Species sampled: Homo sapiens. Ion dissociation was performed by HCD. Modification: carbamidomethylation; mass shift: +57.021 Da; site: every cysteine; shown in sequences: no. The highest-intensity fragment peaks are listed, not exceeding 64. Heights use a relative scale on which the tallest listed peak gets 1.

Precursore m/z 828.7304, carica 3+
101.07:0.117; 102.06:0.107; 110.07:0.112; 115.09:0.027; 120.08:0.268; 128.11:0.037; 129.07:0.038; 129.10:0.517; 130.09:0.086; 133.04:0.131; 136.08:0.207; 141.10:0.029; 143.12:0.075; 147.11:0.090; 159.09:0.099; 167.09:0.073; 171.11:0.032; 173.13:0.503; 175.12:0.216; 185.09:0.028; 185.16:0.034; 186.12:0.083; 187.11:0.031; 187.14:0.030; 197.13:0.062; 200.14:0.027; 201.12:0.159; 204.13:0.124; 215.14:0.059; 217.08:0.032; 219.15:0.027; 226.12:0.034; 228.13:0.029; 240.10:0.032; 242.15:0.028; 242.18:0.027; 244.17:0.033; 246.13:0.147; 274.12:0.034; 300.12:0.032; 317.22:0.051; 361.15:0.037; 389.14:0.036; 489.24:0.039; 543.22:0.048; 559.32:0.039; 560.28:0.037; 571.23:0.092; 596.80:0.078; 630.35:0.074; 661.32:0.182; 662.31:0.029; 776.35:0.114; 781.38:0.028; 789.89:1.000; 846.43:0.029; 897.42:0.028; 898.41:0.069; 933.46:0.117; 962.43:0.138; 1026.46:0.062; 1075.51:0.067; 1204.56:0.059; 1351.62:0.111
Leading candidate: TVCLDDTTVKFEIWDTAGQER
Probability: 0.99
PTMs: only the fixed ones; Molecular formula: C107H166N28O38S; Monoisotopic mass: 2483.1639 Da; Share of listed intensity explained: 57%; Cleavages seen: 12 of 20; Neutral mass: 2483.169 Da; Residues whose order the peaks leave open: T1-V2, L4-T8, V9-K10, G18-E20
Interpreted peaks: [(101.07, "Imm-Q"), (102.06, "Imm-E"), (120.08, "Imm-F"), (129.07, "int AG"), (133.04, "Imm-C(cam)"), (159.09, "Imm-W"), (173.13, "a2"), (175.12, "y1"), (201.12, "b2"), (217.08, "int DT"), (246.13, "int CL-CO"), (274.12, "int CL"), (361.15, "b3"), (489.24, "y4"), (560.28, "y5"), (661.32, "y6"), (776.35, "y7"), (781.38, "y13-NH3²⁺"), (789.89, "y13²⁺"), (962.43, "y8"), (1075.51, "y9"), (1204.56, "y10"), (1351.62, "y11")]